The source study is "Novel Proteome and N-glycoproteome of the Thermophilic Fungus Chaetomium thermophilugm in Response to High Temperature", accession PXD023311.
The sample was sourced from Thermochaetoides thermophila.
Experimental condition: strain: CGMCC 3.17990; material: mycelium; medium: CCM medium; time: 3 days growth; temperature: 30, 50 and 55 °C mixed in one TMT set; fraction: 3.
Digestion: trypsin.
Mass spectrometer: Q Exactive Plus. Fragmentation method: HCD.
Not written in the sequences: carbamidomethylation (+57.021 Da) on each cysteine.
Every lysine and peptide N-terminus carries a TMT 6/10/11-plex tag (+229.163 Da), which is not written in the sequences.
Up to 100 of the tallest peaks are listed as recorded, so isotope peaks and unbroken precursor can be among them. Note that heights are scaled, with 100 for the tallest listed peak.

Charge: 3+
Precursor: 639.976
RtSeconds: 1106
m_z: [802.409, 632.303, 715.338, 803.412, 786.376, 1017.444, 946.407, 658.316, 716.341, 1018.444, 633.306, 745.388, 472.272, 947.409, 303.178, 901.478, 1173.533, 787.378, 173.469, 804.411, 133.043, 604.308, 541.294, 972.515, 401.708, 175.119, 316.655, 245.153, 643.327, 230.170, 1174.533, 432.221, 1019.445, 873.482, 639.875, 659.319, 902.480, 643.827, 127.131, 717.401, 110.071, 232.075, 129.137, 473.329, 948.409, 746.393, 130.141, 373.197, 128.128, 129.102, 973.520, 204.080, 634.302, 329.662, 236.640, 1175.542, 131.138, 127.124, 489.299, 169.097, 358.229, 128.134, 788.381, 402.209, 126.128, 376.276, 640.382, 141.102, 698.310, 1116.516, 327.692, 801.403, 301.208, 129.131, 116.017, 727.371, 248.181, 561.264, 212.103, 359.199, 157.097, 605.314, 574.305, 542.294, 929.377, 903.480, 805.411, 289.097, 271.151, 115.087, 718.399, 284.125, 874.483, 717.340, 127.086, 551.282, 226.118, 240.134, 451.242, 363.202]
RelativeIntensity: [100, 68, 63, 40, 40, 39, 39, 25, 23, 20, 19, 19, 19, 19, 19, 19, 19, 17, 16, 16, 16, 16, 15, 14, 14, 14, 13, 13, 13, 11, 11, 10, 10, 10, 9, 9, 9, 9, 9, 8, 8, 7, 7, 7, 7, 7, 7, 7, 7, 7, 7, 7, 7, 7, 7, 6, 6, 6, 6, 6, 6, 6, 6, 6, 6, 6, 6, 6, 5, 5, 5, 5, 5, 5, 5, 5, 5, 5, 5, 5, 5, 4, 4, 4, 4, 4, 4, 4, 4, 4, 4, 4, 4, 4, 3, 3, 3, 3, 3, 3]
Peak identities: {"175.119": "y1", "303.178": "y2", "432.221": "y3", "561.264": "y4", "658.316": "y5", "329.662": "y5^2", "715.338": "y6", "786.376": "y7", "946.407": "y8", "1017.444": "y9", "1116.516": "y10", "1173.533": "y11", "301.208": "b1", "358.229": "b2", "472.272": "b3", "632.303": "b4", "745.388": "b5", "802.409": "b6", "901.478": "b7", "972.515": "b8", "698.310": "y6-NH3", "929.377": "y8-NH3", "727.371": "b5-H2O", "604.308": "a4", "873.482": "a7", "129.102": "GV-CO internal", "157.097": "GV internal", "204.080": "AC-CO internal", "226.118": "AGP internal", "232.075": "AC internal", "284.125": "GPE internal", "289.097": "CAG internal", "133.043": "imm. C(cam)", "230.170": "intact tag", "126.128": "reporter", "127.124": "reporter", "127.131": "reporter", "128.128": "reporter", "128.134": "reporter", "129.131": "reporter", "129.137": "reporter", "130.141": "reporter", "131.138": "reporter", "605.314": "a4 13C", "633.306": "b4 13C", "659.319": "y5 13C", "716.341": "y6 13C", "717.340": "y6 13C2", "746.393": "b5 13C", "787.378": "y7 13C", "788.381": "y7 13C2", "803.412": "b6 13C", "804.411": "b6 13C2", "805.411": "b6 13C3", "874.483": "a7 13C", "902.480": "b7 13C", "903.480": "b7 13C2", "947.409": "y8 13C", "948.409": "y8 13C2", "973.520": "b8 13C", "1018.444": "y9 13C", "1019.445": "y9 13C2", "1174.533": "y11 13C", "1175.542": "y11 13C2"}
Leading candidate: AGNCIGVACAGPEEQR (almost certain)
Modifications: only the fixed ones | Calculated monoisotopic mass: 1916.9036 Da | Explained intensity: 79% | Cleavages seen: 15 of 15 | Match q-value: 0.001 | Measured neutral mass: 1916.906 Da